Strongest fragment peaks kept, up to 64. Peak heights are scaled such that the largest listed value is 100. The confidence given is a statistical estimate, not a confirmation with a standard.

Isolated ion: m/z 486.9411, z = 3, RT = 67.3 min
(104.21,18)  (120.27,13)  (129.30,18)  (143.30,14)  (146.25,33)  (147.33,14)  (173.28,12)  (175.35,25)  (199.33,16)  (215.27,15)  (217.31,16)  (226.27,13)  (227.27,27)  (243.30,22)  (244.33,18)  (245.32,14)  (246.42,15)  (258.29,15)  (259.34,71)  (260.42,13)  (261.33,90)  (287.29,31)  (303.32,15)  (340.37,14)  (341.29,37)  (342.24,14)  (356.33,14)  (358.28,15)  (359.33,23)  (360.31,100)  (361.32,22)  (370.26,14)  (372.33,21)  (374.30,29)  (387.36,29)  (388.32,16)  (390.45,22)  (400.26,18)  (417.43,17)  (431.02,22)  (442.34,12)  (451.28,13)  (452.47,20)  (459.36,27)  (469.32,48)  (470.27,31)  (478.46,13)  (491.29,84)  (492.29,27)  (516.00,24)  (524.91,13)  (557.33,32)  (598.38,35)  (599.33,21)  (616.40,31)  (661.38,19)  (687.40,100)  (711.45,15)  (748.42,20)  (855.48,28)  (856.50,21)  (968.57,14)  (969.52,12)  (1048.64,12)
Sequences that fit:
  KGEILGISGLMGAGR: very strong, 99%
Mods: none
Chemical formula: C62H111N19O19S
Error: -0.7 ppm
Matched intensity: 29%
Observed mass: 1457.801 Da
Residues the ladder does not order: K1-G6, A13-G14
Assigned peaks:
(104.21,18)(imm(M))  (120.27,13)(n/a)  (129.30,18)(n/a)  (143.30,14)(n/a)  (146.25,33)(n/a)  (147.33,14)(n/a)  (173.28,12)(n/a)  (175.35,25)(y1)  (199.33,16)(n/a)  (215.27,15)(n/a)  (217.31,16)(n/a)  (226.27,13)(n/a)  (227.27,27)(n/a)  (243.30,22)(n/a)  (244.33,18)(n/a)  (245.32,14)(n/a)  (246.42,15)(y5^2)  (258.29,15)(n/a)  (259.34,71)(n/a)  (260.42,13)(n/a)  (261.33,90)(n/a)  (287.29,31)(a3)  (303.32,15)(y3)  (340.37,14)(n/a)  (341.29,37)(n/a)  (342.24,14)(n/a)  (356.33,14)(b7^2)  (358.28,15)(n/a)  (359.33,23)(n/a)  (360.31,100)(y4)  (361.32,22)(y4+i)  (370.26,14)(n/a)  (372.33,21)(n/a)  (374.30,29)(n/a)  (387.36,29)(n/a)  (388.32,16)(n/a)  (390.45,22)(n/a)  (400.26,18)(n/a)  (417.43,17)(n/a)  (431.02,22)(n/a)  (442.34,12)(n/a)  (451.28,13)(n/a)  (452.47,20)(n/a)  (459.36,27)(n/a)  (469.32,48)(n/a)  (470.27,31)(n/a)  (478.46,13)(n/a)  (491.29,84)(y5)  (492.29,27)(y5+i)  (516.00,24)(n/a)  (524.91,13)(n/a)  (557.33,32)(n/a)  (598.38,35)(b6)  (599.33,21)(n/a)  (616.40,31)(n/a)  (661.38,19)(y7)  (687.40,100)(n/a)  (711.45,15)(b7)  (748.42,20)(y8)  (855.48,28)(b9)  (856.50,21)(n/a)  (968.57,14)(b10)  (969.52,12)(n/a)  (1048.64,12)(n/a)

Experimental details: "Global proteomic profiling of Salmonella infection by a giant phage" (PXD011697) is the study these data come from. This one is from Salmonella phage SPN3US. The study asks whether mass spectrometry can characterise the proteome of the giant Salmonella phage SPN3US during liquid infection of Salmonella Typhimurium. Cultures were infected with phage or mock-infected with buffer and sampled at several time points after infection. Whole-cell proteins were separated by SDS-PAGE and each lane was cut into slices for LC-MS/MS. Conditions of this sample: material: cells; medium: M9CA medium with glucose. Proteins were cut into peptides with trypsin. Mass spectrometer used: Orbitrap Fusion Lumos. MS2 resolution: low (0.5 m/z tolerance).